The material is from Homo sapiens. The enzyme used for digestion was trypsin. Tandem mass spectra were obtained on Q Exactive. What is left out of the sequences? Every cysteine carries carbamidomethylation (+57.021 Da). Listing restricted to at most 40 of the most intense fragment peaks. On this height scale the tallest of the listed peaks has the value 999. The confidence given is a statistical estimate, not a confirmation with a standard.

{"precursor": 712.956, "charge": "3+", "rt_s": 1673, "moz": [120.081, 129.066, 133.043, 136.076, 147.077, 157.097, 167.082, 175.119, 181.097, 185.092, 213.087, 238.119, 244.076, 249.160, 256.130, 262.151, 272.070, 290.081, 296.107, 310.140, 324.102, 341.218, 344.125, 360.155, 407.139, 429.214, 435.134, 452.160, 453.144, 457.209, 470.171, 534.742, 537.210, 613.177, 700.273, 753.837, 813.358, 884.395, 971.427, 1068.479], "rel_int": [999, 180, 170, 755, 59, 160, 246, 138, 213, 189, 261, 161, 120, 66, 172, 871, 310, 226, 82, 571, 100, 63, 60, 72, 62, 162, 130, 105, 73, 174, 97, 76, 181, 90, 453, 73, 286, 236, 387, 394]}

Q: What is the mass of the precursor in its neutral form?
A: 2135.846 Da, which is the difference m/z − 1.00728 multiplied by 3.

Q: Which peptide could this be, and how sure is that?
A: ECYCPPDFPSALYCDSR
Probability correct: 0.99
Competing matches: none in contention

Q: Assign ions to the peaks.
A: 120.081 = imm. F | 133.043 = imm. C(cam) | 136.076 = imm. Y | 157.097 = int PS-CO | 167.082 = int PS-H2O | 175.119 = y1 | 185.092 = int PS | 213.087 = int PD | 238.119 = int PSA-H2O | 256.130 = int PSA | 262.151 = y2 | 272.070 = b2-H2O | 290.081 = b2 | 296.107 = int CY-CO | 310.140 = int PPD | 324.102 = int CY | 360.155 = y3-NH3 | 435.134 = b3-H2O | 453.144 = b3 | 457.209 = int PPDF | 470.171 = int CPPD | 534.742 = y9++ | 537.210 = y4 | 613.177 = b4 | 700.273 = y5 | 753.837 = y13-H2O++ | 813.358 = y6 | 884.395 = y7 | 971.427 = y8 | 1068.479 = y9

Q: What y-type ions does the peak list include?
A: y1, y2, y4, y5, y6, y7, y8 and y9.